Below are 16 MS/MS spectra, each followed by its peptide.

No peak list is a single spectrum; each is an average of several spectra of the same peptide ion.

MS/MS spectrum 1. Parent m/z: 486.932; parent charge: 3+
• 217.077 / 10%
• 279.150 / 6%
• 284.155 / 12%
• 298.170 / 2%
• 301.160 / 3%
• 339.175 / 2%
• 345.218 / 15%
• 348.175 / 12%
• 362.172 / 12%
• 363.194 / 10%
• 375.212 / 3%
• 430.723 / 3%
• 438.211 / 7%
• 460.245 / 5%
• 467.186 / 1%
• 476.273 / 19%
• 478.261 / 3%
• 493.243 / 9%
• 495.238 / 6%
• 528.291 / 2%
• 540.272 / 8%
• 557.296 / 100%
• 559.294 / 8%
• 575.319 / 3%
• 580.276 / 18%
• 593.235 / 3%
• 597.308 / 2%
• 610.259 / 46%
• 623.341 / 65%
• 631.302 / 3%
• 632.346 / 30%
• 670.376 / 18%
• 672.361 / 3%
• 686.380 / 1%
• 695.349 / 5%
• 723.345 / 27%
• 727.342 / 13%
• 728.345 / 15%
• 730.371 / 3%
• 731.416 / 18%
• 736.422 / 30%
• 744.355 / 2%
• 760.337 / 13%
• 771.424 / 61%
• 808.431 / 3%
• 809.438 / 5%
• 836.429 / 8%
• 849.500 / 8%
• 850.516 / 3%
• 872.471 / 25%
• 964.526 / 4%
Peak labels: 363.194 y3 +TSR, 476.273 y4 +L, 623.341 y5 +F, 736.422 y6 +I, 849.500 y7 +I, 964.526 y8 +D, 301.160 b3 +RGS, 438.211 b4 +H, 495.238 b5 +G, 610.259 b6 +D, 723.345 b7 +I, 362.172 b7++, 836.429 b8 +I, 593.235 b6-NH3, 540.272 b10-NH3++, 695.349 a7, 808.431 a8, 850.516 y7 isotope
Best match: RGSHGDIIFLTSR
Estimated confidence: 99%
Runners-up: none in contention
Calculated monoisotopic mass: 1457.7739 Da; Matched intensity: 38%

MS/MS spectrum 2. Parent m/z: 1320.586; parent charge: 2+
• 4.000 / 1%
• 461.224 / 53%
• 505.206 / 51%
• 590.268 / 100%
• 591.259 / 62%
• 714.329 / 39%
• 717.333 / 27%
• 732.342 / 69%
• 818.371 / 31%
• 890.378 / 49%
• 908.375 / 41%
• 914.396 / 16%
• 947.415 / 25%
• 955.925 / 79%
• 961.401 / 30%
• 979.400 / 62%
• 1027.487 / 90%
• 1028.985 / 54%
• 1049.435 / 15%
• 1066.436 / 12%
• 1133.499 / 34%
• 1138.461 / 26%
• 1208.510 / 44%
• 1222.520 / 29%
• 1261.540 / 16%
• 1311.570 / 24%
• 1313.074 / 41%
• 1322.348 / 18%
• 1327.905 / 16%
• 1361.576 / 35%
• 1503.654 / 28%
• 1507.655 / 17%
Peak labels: 461.224 y4, 590.268 y5 +E, 818.371 y7 +EV, 947.415 y8 +E, 1133.499 y10 +AD, 1361.576 y12 +DI, 1503.654 y14 +AA, 591.259 b6, 908.375 b9 +STE, 979.400 b10 +A, 1066.436 b11 +S, 1208.510 b13 +AA, 1507.655 b16 +ADI, 890.378 b9-H2O, 961.401 b10-H2O, 1261.540 b14-H2O, 1311.570 precursor-H2O++
Best match: SISSESSTEASAAADIADEEVEAENK
Estimated confidence: 90%
Runners-up: none in contention
Calculated monoisotopic mass: 2639.1570 Da; Matched intensity: 54%; Species: Zea mays

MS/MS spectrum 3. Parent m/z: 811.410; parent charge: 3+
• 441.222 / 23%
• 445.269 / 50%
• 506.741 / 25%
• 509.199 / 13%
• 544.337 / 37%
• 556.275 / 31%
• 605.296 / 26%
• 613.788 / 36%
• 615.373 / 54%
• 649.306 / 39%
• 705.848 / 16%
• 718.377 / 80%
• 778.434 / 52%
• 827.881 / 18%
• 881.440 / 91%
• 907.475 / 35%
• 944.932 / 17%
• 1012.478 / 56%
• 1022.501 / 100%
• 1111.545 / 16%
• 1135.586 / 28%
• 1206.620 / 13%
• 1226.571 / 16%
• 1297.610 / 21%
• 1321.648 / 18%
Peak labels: 445.269 y4, 544.337 y5 +V, 615.373 y6 +A, 778.434 y7 +Y, 907.475 y8 +E, 1022.501 y9 +D, 1135.586 y10 +I, 1206.620 y11 +A, 1321.648 y12 +D, 605.296 b5, 718.377 b6 +L, 881.440 b7 +Y, 441.222 b7++, 1012.478 b8 +M, 506.741 b8++, 1111.545 b9 +V, 556.275 b9++, 1226.571 b10 +D, 613.788 b10++, 1297.610 b11 +A, 649.306 b11++, 705.848 b12++ +I, 827.881 b14++ +DE, 944.932 b16++ +YA, 509.199 internal YMVD
Best match: RGYEVLYMVDAIDEYAVGQLK
Estimated confidence: 99%
Runners-up: none in contention
Calculated monoisotopic mass: 2431.2093 Da; Matched intensity: 100%

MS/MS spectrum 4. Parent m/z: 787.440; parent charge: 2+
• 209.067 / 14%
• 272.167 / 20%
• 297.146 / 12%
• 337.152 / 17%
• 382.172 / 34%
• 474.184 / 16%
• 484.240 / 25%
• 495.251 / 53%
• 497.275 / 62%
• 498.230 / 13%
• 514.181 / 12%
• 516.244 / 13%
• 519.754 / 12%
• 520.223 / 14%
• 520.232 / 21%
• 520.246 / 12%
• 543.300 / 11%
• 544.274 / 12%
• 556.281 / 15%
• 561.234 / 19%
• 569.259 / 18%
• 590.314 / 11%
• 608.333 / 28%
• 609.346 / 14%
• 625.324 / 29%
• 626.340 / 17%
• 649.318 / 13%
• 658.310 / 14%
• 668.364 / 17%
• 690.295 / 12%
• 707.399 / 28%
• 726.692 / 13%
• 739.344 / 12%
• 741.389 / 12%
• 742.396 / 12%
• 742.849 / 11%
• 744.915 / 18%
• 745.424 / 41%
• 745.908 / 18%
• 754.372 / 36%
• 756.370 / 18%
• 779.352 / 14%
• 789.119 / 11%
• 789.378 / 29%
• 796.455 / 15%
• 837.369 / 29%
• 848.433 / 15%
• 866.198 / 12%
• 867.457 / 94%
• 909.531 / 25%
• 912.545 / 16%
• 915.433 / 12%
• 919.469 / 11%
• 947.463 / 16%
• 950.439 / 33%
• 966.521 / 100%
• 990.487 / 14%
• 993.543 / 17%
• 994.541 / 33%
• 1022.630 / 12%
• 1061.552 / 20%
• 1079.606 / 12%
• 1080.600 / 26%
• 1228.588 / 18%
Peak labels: 272.167 y2 +PR, 497.275 y4 +PQ, 625.324 y5 +Q, 754.372 y6 +E, 867.457 y7 +L, 966.521 y8 +V, 1079.606 y9 +I, 382.172 b3 +SFF, 495.251 b4 +L, 608.333 b5 +I, 707.399 b6 +V, 590.314 b5-H2O, 609.346 b5 isotope
Best match: SFFLIVLEQPQPR
Estimated confidence: 99%
Runners-up: none in contention
Calculated monoisotopic mass: 1572.8664 Da; Matched intensity: 38%

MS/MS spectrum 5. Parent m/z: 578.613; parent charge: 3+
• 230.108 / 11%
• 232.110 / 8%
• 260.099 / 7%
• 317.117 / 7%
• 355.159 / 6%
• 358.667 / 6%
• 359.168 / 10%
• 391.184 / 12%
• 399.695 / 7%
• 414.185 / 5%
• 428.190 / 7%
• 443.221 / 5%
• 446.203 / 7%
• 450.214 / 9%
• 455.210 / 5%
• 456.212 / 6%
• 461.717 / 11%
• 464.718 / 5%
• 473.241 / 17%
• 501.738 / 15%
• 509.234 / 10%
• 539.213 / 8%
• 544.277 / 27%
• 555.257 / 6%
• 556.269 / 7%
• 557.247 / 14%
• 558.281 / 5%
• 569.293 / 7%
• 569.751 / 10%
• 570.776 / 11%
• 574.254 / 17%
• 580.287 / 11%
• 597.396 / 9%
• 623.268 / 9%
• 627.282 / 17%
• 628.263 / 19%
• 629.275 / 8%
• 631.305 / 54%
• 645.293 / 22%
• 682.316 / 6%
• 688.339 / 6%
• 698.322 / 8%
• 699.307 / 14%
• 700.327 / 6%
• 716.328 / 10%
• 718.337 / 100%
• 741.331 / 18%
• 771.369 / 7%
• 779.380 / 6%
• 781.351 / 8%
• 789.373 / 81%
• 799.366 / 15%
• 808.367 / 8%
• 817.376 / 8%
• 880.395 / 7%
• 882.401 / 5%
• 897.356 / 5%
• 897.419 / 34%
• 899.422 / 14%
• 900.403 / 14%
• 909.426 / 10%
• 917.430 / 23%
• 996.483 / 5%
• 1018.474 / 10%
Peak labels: 473.241 y4, 544.277 y5 +A, 631.305 y6 +S, 718.337 y7 +S, 789.373 y8 +A, 917.430 y9 +Q, 1018.474 y10 +T, 260.099 b2 +QM, 359.168 b3 +V, 446.203 b4 +S, 574.254 b5 +Q, 645.293 b6 +A, 716.328 b7 +A, 817.376 b8 +T, 456.212 y4-NH3, 700.327 y7-H2O, 771.369 y8-H2O, 899.422 y9-H2O, 900.403 y9-NH3, 450.214 y9-H2O++, 428.190 b4-H2O, 627.282 b6-H2O, 628.263 b6-NH3, 698.322 b7-H2O, 699.307 b7-NH3, 799.366 b8-H2O, 232.110 a2, 688.339 a7, 230.108 internal TQ, 629.275 b6-NH3 isotope
Best match: QMVSQAATQASSASNPR
Estimated confidence: 99%
Runners-up: none in contention
Calculated monoisotopic mass: 1732.8162 Da; Matched intensity: 65%

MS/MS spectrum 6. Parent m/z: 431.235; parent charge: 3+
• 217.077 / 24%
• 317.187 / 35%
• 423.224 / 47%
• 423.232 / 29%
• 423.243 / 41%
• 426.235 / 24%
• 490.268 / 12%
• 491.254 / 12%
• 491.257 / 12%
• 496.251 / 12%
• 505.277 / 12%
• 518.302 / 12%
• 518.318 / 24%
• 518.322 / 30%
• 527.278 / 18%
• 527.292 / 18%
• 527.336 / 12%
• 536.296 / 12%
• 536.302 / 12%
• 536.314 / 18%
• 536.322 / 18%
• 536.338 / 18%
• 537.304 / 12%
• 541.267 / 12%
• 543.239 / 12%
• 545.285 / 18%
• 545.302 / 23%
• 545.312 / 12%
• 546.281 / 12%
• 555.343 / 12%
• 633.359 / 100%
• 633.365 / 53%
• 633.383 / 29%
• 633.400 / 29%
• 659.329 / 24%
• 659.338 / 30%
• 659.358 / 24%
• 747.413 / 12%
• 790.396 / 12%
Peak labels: 423.224 y3 +FEK, 536.302 y4 +L, 633.359 y5 +P, 317.187 y5++, 747.413 y6 +N, 217.077 b2 +TD, 545.285 b5 +KVT, 659.338 b6 +N, 518.302 y4-H2O, 426.235 b4-H2O, 527.278 b5-H2O, 546.281 b5 isotope
Best match: TDKVTNPLFEK
Estimated confidence: 99%
Runners-up: none in contention
Calculated monoisotopic mass: 1290.6820 Da; Matched intensity: 39%

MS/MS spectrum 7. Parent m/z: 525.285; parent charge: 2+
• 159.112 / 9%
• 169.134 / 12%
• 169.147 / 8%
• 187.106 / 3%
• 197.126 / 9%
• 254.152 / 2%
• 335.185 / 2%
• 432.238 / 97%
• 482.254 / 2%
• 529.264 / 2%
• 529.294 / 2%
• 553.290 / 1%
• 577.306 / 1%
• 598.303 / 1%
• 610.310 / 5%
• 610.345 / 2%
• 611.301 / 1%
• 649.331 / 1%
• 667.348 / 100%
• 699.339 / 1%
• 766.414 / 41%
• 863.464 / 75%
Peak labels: 335.185 y3 +STK, 482.254 y4 +F, 553.290 y5 +A, 610.310 y6 +G, 667.348 y7 +G, 766.414 y8 +V, 863.464 y9 +P, 432.238 y9++, 187.106 b2 +SV, 649.331 y7-H2O, 159.112 a2, 169.134 internal VP-CO, 197.126 internal VP, 254.152 internal PVG, 529.264 internal PVGGAF
Best match: SVPVGGAFSTK
Estimated confidence: 99%
Runners-up: none in contention
Calculated monoisotopic mass: 1048.5553 Da; Matched intensity: 96%

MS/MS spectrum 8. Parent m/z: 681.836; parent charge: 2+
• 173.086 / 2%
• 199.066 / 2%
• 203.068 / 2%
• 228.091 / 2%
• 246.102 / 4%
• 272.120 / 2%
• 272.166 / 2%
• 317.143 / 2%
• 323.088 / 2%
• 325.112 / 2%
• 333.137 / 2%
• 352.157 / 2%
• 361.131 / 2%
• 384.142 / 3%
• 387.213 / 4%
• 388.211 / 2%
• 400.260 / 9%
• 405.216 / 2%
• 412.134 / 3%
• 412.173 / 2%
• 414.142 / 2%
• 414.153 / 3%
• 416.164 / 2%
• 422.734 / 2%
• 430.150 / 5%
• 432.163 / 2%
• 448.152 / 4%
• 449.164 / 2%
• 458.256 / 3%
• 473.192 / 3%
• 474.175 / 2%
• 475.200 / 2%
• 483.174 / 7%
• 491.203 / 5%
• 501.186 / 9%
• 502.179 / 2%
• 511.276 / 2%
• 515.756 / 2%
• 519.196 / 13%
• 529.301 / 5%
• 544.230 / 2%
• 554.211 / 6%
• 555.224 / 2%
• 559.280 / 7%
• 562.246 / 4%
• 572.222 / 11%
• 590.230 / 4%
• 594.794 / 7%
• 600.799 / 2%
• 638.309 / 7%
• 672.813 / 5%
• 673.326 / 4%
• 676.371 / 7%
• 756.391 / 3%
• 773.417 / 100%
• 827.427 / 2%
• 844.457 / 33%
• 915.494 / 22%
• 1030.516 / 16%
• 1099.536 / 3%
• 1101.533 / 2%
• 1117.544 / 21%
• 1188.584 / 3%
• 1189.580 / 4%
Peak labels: 272.166 y2 +PR, 400.260 y3 +K, 529.301 y4 +E, 676.371 y5 +F, 773.417 y6 +P, 387.213 y6++, 844.457 y7 +A, 422.734 y7++, 915.494 y8 +A, 458.256 y8++, 1030.516 y9 +D, 515.756 y9++, 1117.544 y10 +S, 559.280 y10++, 1188.584 y11 +A, 638.309 y12++ +S, 246.102 b3 +SSA, 333.137 b4 +S, 448.152 b5 +D, 519.196 b6 +A, 590.230 b7 +A, 511.276 y4-H2O, 756.391 y6-NH3, 827.427 y7-NH3, 1099.536 y10-H2O, 228.091 b3-H2O, 430.150 b5-H2O, 501.186 b6-H2O, 572.222 b7-H2O, 491.203 a6, 562.246 a7, 672.813 precursor-H2O++, 673.326 precursor-NH3++, 361.131 internal SASD, 1189.580 y11 isotope
Best match: SSASDAAPFEKPR
Estimated confidence: 99%
Runners-up: none in contention
Calculated monoisotopic mass: 1361.6575 Da; Matched intensity: 81%

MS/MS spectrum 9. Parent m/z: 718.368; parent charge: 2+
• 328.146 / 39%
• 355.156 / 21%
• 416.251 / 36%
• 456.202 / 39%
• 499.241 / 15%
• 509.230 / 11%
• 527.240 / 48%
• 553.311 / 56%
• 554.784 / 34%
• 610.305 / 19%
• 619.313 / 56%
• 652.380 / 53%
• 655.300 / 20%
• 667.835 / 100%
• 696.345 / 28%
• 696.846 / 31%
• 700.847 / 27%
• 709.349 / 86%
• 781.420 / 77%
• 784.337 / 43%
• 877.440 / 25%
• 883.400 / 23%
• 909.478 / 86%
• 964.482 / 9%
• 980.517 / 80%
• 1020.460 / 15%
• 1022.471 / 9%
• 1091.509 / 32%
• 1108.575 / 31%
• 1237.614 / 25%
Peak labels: 416.251 y4, 553.311 y5 +H, 652.380 y6 +V, 781.420 y7 +E, 909.478 y8 +Q, 980.517 y9 +A, 1108.575 y10 +Q, 554.784 y10++, 1237.614 y11 +E, 619.313 y11++, 667.835 y12++ +P, 328.146 b3 +TPE, 456.202 b4 +Q, 527.240 b5 +A, 655.300 b6 +Q, 784.337 b7 +E, 883.400 b8 +V, 1020.460 b9 +H, 1091.509 b10 +A, 610.305 y11-H2O++, 509.230 b5-H2O, 499.241 a5, 709.349 precursor-H2O++, 355.156 internal PEQ
Best match: TPEQAQEVHAAVR
Estimated confidence: 99%
Runners-up: none in contention
Calculated monoisotopic mass: 1434.7215 Da; Matched intensity: 89%

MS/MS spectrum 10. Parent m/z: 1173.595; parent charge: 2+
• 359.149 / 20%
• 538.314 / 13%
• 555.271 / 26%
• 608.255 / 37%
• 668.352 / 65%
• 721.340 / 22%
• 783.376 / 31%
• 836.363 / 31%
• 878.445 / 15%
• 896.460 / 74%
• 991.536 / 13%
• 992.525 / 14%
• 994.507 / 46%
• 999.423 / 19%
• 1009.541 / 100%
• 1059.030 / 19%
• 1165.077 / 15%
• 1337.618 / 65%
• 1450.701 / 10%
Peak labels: 608.255 y6, 721.340 y7 +I, 836.363 y8 +D, 999.423 y9 +Y, 1337.618 y12 +PQL, 1450.701 y13 +L, 994.507 y18++, 1059.030 y19++ +E, 359.149 b3 +TQE, 555.271 b5 +PV, 668.352 b6 +I, 783.376 b7 +D, 896.460 b8 +I, 1009.541 b9 +L, 878.445 b8-H2O, 991.536 b9-H2O, 992.525 b9-NH3, 1165.077 precursor-NH3++, 538.314 internal PVIDI
Best match: TQEPVIDILPQLYDIGSSDSR
Estimated confidence: 99%
Runners-up: none in contention
Calculated monoisotopic mass: 2345.1751 Da; Matched intensity: 100%

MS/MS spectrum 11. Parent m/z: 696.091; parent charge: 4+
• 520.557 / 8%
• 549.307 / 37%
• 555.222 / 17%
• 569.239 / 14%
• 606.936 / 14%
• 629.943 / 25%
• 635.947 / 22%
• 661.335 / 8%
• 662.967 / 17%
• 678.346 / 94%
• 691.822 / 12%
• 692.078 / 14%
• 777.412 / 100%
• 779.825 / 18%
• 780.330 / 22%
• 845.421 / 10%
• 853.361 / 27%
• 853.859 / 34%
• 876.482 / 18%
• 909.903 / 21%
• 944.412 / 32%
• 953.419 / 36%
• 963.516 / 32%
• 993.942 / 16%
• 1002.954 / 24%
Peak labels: 549.307 y4, 678.346 y5 +E, 777.412 y6 +V, 876.482 y7 +V, 963.516 y8 +S, 845.421 y21+++, 555.222 b5, 779.825 b13++, 853.361 b14++ +F, 569.239 b14+++, 909.903 b15++ +L, 606.936 b15+++, 953.419 b16++ +S, 635.947 b16+++, 1002.954 b17++ +V, 944.412 b16-H2O++, 993.942 b17-H2O++, 691.822 precursor-NH3++++, 692.078 precursor-NH3++++ isotope, 780.330 b13++ isotope, 853.859 b14++ isotope
Best match: SC[Carbamidomethyl]GHLPHEERPEEFLSVVENFLR
Estimated confidence: 90%
Runners-up: none in contention
Calculated monoisotopic mass: 2780.3340 Da; Matched intensity: 91%

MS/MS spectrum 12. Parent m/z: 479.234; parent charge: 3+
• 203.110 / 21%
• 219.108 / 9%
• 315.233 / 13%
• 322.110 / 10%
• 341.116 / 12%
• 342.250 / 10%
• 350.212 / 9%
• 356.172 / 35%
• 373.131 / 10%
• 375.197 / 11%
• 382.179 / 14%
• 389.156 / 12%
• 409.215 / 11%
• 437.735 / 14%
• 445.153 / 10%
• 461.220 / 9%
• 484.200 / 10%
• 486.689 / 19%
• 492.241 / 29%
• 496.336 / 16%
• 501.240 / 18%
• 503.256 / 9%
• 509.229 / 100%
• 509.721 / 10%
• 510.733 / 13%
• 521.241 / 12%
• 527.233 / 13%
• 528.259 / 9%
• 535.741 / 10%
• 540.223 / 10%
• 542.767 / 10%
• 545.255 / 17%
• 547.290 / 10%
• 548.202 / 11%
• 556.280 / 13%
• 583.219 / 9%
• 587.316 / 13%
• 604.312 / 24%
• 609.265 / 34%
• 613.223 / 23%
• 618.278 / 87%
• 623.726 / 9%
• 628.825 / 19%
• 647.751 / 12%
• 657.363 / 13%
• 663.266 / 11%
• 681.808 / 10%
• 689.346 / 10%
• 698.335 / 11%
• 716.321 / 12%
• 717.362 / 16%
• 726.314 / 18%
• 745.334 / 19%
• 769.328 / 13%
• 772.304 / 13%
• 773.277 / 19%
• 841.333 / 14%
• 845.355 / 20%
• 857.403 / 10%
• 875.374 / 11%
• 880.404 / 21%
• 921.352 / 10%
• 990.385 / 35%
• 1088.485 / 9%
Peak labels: 492.241 y4, 880.404 y8, 509.229 y9++ +H, 1088.485 y10 +A, 618.278 y11++ +F, 556.280 b5, 845.355 b8 +SDS, 535.741 y10-H2O++, 356.172 internal FAH, 389.156 internal SDSV
Best match: SIFAHSDSVMDVK
Estimated confidence: 99%
Runners-up: none in contention
Calculated monoisotopic mass: 1434.6813 Da; Matched intensity: 31%

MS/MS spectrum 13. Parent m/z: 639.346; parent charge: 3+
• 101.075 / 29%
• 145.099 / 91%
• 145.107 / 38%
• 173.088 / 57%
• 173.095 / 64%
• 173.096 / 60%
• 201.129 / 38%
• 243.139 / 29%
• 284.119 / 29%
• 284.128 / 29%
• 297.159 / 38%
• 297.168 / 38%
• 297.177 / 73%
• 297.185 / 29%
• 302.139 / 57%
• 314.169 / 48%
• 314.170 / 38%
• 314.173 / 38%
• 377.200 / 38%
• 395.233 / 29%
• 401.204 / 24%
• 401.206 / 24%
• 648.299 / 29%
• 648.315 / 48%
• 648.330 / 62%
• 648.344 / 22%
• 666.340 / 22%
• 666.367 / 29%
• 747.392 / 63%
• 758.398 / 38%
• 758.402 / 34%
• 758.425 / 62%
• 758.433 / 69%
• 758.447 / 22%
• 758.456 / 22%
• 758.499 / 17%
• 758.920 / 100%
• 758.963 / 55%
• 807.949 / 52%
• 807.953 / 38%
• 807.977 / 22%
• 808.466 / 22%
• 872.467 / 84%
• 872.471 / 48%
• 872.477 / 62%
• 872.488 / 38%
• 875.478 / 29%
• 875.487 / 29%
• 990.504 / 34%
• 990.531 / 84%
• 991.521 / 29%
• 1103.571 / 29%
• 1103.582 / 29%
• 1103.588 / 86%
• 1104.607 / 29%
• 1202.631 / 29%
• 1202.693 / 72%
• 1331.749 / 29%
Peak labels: 377.200 y3 +TEK, 648.315 y6 +AEA, 747.392 y7 +V, 875.487 y8 +K, 990.504 y9 +D, 1103.588 y10 +I, 1202.693 y11 +V, 1331.749 y12 +E, 666.367 y12++, 758.425 y14++ +AI, 807.953 y15++ +V, 872.471 y16++ +E, 173.095 b2 +TA, 302.139 b3 +E, 401.204 b4 +V, 284.128 b3-H2O, 145.099 a2, 314.173 internal AIE, 808.466 y15++ isotope, 991.521 y9 isotope, 1104.607 y10 isotope
Best match: TAEVAIEVIDKVAEATEK
Estimated confidence: 99%
Runners-up: none in contention
Calculated monoisotopic mass: 1915.0150 Da; Matched intensity: 38%

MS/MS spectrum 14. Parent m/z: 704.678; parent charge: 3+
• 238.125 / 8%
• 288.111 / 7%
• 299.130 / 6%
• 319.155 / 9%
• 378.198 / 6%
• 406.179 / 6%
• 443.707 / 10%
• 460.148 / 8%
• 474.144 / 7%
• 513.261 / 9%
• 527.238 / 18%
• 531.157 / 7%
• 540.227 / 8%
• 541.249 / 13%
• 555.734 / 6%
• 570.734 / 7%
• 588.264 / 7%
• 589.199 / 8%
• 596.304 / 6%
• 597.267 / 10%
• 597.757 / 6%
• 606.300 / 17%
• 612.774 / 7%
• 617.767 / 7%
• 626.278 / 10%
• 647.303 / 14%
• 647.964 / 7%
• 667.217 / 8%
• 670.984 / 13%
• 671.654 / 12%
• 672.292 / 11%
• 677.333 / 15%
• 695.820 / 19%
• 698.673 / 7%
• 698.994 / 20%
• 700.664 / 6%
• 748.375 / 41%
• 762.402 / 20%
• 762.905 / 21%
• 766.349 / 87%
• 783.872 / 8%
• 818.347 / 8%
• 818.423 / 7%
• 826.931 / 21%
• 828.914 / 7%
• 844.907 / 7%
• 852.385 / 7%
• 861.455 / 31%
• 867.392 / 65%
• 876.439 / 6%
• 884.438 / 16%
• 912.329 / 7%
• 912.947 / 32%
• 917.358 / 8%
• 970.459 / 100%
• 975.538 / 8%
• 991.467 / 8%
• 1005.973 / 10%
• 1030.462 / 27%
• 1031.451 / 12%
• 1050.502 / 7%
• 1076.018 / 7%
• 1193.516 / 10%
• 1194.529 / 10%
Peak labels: 319.155 y3 +DGK, 406.179 y4 +S, 606.300 y6 +TV, 677.333 y7 +A, 748.375 y8 +A, 861.455 y9 +I, 762.402 y15++, 826.931 y16++ +E, 884.438 y17++ +D, 912.947 y18++ +G, 970.459 y19++ +D, 647.303 y19+++, 1005.973 y20++ +A, 670.984 y20+++, 288.111 b3 +TAD, 589.199 b6 +GDE, 626.278 b12++, 818.423 y16-NH3++, 617.767 b12-NH3++, 844.907 b17-H2O++, 698.673 precursor-H2O+++, 698.994 precursor-NH3+++, 762.905 y15++ isotope
Best match: TADGDEGGK[Acetyl]HQLIAATVSDGK
Estimated confidence: 99%
Runners-up: none in contention
Calculated monoisotopic mass: 2111.0131 Da; Matched intensity: 47%

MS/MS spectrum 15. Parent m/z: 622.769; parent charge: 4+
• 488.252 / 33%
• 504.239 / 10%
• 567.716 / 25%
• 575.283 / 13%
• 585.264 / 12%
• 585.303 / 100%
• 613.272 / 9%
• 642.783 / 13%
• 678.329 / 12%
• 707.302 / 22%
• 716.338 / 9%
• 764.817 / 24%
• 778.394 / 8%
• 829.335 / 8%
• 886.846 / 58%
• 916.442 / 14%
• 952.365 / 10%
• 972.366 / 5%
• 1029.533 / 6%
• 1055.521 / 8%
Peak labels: 488.252 y5, 585.303 y6 +P, 716.338 y7 +M, 678.329 b5, 585.264 b9++, 642.783 b10++ +D, 707.302 b11++ +E, 764.817 b12++ +D, 829.335 b13++ +E, 886.846 b14++ +D, 952.365 b15++ +M
Best match: RQQQHQEAYDEDEDMPGGAQR
Estimated confidence: 90%
Runners-up: none in contention
Calculated monoisotopic mass: 2487.0469 Da; Matched intensity: 75%

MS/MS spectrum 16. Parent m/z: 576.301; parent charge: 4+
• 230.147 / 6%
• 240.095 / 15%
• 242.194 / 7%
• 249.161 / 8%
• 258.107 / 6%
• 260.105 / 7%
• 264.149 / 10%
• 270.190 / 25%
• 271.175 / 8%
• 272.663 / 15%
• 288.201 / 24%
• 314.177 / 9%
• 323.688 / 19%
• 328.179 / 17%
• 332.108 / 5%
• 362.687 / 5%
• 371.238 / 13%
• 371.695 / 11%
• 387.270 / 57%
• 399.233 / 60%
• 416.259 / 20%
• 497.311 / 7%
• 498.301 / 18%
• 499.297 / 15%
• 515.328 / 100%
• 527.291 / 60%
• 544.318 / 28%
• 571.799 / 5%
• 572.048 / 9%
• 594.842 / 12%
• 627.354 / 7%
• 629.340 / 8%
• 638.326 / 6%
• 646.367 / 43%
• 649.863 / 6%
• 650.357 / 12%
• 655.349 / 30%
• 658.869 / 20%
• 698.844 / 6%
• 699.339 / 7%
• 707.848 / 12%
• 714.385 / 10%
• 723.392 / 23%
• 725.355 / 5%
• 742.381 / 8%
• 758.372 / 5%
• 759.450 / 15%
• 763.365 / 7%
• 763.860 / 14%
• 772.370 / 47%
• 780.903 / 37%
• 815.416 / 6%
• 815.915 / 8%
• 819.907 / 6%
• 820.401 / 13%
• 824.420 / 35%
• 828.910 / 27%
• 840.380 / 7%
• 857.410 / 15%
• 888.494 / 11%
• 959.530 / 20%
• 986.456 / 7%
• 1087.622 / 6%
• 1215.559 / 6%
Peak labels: 288.201 y2 +LR, 387.270 y3 +V, 515.328 y4 +Q, 646.367 y5 +M, 323.688 y5++, 759.450 y6 +I, 888.494 y7 +E, 959.530 y8 +A, 1087.622 y9 +K, 544.318 y9++, 594.842 y10++ +T, 658.869 y11++ +Q, 723.392 y12++ +E, 780.903 y13++ +D, 824.420 y14++ +S, 270.190 b2 +RI, 399.233 b3 +E, 527.291 b4 +Q, 264.149 b4++, 655.349 b5 +Q, 328.179 b5++, 742.381 b6 +S, 371.695 b6++, 857.410 b7 +D, 986.456 b8 +E, 1215.559 b10 +QT, 707.848 b12++ +KA, 772.370 b13++ +E, 828.910 b14++ +I, 271.175 y2-NH3, 497.311 y4-H2O, 498.301 y4-NH3, 629.340 y5-NH3, 649.863 y11-H2O++, 650.357 y11-NH3++, 714.385 y12-H2O++, 815.416 y14-H2O++, 638.326 b5-NH3, 725.355 b6-NH3, 362.687 b6-H2O++, 840.380 b7-NH3, 698.844 b12-H2O++, 699.339 b12-NH3++, 763.365 b13-H2O++, 763.860 b13-NH3++, 819.907 b14-H2O++, 820.401 b14-NH3++, 242.194 a2, 371.238 a3, 499.297 a4, 627.354 a5, 571.799 precursor-H2O++++, 572.048 precursor-NH3++++, 230.147 internal TK, 240.095 internal EQ-H2O, 258.107 internal EQ, 260.105 internal MQ, 332.108 internal SDE, 815.915 y14-H2O++ isotope
Best match: RIEQQSDEQTKAEIMQVLR
Estimated confidence: 99%
Runners-up: none in contention
Calculated monoisotopic mass: 2301.1747 Da; Matched intensity: 95%; Species: Zea mays

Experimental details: Biological source: Zea mays. MS/MS fragmentation: CID.